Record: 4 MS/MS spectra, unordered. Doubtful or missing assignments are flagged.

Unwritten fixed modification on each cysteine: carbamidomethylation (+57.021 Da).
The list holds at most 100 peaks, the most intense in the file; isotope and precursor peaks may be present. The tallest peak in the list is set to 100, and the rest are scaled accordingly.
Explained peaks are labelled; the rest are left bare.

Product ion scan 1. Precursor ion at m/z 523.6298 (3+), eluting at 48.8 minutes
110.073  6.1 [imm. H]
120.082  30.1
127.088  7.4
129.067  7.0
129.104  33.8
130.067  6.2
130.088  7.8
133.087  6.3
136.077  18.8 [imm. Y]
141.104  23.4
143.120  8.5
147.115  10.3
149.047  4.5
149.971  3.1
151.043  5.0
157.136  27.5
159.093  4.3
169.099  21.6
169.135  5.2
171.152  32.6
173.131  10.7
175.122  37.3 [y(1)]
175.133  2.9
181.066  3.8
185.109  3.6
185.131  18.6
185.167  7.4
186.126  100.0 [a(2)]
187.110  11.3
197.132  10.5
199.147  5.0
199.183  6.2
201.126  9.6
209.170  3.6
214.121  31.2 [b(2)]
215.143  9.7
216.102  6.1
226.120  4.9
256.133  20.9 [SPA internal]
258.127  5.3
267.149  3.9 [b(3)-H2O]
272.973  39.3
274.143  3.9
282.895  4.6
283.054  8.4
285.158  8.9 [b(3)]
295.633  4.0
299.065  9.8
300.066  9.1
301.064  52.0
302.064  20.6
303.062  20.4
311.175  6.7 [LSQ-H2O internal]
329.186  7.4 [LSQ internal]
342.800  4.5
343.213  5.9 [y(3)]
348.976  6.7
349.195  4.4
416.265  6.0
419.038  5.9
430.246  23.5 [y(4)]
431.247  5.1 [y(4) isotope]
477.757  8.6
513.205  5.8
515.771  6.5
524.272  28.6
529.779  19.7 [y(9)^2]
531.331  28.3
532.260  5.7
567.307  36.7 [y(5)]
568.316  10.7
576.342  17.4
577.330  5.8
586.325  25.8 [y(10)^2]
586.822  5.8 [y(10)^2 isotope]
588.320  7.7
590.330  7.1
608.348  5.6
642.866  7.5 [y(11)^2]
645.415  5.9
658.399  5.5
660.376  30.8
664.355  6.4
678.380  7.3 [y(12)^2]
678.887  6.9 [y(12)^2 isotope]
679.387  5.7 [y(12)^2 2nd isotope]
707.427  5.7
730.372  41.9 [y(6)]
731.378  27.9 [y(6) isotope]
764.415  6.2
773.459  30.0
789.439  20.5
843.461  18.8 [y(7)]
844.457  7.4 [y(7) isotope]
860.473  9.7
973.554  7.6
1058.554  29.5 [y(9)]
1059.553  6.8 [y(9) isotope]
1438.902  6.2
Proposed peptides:
  NVALLSQLYHSPAR [90%]
Monoisotopic mass: 1567.8471 Da | Matched intensity: 39% | Bonds covered: 10 of 13

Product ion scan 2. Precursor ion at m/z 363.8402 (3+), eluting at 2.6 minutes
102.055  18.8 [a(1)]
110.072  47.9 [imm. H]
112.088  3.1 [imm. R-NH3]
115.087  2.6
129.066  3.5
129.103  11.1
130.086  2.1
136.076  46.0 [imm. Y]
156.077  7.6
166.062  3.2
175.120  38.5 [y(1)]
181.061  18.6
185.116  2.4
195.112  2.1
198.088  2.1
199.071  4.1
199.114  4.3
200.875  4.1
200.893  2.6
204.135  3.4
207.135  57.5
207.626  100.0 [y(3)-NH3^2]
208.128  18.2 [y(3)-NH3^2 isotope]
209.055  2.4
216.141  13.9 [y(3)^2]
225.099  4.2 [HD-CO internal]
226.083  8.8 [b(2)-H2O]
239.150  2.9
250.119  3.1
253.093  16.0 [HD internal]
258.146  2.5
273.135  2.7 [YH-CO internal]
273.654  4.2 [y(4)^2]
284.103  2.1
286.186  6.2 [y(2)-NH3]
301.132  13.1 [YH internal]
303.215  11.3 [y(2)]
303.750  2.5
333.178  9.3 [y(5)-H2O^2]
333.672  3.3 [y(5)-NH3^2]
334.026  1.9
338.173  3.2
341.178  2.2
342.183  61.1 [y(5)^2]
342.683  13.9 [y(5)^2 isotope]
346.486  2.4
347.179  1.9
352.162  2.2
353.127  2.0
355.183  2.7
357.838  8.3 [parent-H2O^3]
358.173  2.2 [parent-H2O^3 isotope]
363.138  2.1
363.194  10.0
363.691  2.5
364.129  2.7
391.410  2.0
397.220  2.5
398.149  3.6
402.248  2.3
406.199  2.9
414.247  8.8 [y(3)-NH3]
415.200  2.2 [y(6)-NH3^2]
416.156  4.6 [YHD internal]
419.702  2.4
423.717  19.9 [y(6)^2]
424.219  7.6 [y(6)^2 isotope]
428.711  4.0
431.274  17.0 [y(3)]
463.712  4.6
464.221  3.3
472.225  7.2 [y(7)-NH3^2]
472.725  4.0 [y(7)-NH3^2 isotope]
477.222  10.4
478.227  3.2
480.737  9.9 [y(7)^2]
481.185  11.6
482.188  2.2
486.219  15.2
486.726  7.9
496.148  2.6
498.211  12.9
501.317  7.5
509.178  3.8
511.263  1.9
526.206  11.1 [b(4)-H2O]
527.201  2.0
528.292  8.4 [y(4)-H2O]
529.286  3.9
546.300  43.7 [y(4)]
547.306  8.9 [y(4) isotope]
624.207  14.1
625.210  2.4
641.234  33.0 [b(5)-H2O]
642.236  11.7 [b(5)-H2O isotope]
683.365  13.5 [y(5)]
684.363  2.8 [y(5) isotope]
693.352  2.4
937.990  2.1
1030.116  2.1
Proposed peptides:
  ENYHDQKR [99%]
Monoisotopic mass: 1088.4999 Da | Matched intensity: 68% | Bonds covered: 7 of 7 | Protein match: Spectrin beta chain, erythrocytic (SPTB, P11277) | Location: 491-498

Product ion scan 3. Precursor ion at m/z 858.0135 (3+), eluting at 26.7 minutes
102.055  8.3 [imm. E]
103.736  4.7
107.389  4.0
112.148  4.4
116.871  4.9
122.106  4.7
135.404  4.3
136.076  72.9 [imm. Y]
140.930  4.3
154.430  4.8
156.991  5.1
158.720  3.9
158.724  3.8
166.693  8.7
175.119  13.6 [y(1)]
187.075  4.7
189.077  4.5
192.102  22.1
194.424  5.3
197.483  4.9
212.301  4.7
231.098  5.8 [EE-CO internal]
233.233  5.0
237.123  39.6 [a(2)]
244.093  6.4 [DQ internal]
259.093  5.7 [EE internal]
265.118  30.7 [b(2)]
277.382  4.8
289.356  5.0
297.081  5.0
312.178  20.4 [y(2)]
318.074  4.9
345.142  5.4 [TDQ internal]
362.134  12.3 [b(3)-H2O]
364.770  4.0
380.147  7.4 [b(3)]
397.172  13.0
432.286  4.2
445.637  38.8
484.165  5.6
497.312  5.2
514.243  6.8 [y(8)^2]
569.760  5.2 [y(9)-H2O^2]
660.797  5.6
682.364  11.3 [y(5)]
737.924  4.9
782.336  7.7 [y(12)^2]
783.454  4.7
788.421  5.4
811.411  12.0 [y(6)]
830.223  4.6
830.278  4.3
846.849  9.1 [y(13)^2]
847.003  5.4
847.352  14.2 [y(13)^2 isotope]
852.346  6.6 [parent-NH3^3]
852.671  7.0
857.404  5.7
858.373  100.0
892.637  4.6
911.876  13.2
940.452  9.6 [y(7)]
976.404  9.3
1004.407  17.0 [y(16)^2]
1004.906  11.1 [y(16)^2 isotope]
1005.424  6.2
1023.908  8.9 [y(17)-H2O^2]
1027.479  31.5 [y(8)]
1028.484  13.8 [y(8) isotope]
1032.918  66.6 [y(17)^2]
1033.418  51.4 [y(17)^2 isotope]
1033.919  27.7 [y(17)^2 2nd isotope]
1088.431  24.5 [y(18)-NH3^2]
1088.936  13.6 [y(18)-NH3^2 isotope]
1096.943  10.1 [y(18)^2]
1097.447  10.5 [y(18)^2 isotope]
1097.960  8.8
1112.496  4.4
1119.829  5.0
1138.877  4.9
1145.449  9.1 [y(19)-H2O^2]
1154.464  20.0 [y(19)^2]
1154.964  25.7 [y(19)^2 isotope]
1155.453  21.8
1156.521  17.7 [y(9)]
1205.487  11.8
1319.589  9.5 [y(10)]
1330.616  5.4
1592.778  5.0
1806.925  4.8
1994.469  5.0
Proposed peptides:
  YTDQGGEEEEDYESEEQLQ(deam)HR [55%]
  YTDQGGEEEEDYESEEQ(deam)LQHR [40%]
Same sequence; the site is what is uncertain.
Protein match: Ubiquinone biosynthesis protein COQ9, mitochondrial (COQ9, O75208) | Location: 82-102

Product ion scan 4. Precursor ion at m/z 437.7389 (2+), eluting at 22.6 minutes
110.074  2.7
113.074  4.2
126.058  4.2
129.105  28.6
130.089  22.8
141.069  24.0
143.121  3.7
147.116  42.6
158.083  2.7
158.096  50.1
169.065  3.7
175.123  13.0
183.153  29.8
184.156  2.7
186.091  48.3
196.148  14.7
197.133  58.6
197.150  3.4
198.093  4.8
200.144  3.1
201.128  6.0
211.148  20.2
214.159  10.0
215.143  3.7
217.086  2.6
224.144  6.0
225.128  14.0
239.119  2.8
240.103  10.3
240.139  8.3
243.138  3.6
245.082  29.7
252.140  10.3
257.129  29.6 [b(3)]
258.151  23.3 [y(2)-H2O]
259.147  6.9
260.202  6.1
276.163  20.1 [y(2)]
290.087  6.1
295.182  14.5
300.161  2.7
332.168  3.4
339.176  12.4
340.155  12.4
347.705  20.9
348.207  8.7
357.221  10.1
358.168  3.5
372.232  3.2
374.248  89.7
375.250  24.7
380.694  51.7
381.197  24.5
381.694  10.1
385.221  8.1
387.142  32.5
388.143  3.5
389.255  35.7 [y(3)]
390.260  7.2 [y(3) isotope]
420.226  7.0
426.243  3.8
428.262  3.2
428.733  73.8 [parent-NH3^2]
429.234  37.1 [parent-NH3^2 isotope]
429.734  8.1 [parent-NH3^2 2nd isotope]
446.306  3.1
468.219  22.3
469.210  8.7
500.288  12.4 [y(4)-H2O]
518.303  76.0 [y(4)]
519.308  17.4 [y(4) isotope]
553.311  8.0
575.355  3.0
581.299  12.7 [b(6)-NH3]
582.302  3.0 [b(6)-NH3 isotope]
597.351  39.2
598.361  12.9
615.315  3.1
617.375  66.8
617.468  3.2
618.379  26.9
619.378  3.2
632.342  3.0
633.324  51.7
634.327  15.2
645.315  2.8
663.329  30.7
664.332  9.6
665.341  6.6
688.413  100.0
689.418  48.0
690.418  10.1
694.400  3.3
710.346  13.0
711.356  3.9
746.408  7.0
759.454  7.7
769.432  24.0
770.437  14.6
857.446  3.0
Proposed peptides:
  NAAVELTR as its M+1 isotope [45%]

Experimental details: organism=Homo sapiens. Cleaved with trypsin. MS2 fragmentation method: HCD.